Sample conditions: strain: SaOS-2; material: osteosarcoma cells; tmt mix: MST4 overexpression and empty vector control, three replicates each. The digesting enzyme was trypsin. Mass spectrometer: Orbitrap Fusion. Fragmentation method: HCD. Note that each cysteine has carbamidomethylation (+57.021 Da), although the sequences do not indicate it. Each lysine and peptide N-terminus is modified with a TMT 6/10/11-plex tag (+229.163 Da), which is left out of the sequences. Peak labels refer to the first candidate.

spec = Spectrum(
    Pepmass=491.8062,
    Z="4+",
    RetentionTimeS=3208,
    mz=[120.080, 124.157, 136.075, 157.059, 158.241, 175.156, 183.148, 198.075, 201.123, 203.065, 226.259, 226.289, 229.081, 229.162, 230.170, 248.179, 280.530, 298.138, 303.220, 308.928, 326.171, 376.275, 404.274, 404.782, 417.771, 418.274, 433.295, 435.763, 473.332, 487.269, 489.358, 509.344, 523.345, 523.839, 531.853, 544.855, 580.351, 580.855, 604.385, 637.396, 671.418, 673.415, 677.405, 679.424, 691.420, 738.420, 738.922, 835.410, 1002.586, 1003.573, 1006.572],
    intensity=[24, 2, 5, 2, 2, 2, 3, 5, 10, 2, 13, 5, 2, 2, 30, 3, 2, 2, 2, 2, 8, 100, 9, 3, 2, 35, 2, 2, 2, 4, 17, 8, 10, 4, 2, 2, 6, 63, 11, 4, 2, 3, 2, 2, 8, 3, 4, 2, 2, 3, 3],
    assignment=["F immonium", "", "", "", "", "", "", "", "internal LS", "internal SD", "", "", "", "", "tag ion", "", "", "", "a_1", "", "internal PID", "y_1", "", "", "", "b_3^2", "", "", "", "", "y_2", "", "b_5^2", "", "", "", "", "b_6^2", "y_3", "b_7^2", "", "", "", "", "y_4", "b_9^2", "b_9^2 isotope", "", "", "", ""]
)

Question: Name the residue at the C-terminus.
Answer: Lysine, symbol K.

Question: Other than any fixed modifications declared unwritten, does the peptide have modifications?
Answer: No.

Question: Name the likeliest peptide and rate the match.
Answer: TFKPIDLSDLK, 0.99

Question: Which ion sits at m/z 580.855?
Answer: For m/z 580.855, the assignment is b_6^2: the first 6 residues (TFKPID), charge 2+.

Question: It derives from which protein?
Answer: Mapk-regulated corepressor-interacting protein 1 (MCRIP1, C9JLW8), residues 77 to 87.